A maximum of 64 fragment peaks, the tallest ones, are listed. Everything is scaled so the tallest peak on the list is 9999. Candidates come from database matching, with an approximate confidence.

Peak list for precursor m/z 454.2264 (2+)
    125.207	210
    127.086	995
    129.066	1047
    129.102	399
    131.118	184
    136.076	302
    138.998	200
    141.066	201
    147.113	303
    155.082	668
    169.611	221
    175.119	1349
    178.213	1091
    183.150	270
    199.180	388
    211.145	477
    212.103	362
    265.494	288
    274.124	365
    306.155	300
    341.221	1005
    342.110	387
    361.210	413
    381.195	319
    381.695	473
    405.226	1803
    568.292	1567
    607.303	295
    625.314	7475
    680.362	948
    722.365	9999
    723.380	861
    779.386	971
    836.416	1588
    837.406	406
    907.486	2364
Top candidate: AGGPGYVMR (secure)
Theoretical neutral mass: 906.4382 Da
Error: +0.1 ppm
Explained intensity: 70%
Backbone bonds with an ion: 8 of 8
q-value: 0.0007
Neutral mass: 906.438 Da
Stretches of unproven order: none
Annotation: 127.086 is int(GP-CO), 129.066 is b2, 136.076 is immonium Y, 155.082 is int(GP), 175.119 is y1, 212.103 is int(GGP), 306.155 is y2, 405.226 is y3, 568.292 is y4, 625.314 is y5, 722.365 is y6, 779.386 is y7, 836.416 is y8

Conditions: Organisms in this study: Spodoptera frugiperda and Trichoplusia ni. Experimental condition: strain: High Five; material: cells; extract: tryptic peptides, high pH reversed-phase prefractionated; method: MaxQuant Andromeda peak list, HCD FTMS. Peptides were generated by digestion with trypsin. The peak lists were processed by MaxQuant, which moves fragments of known charge to their 1+ m/z.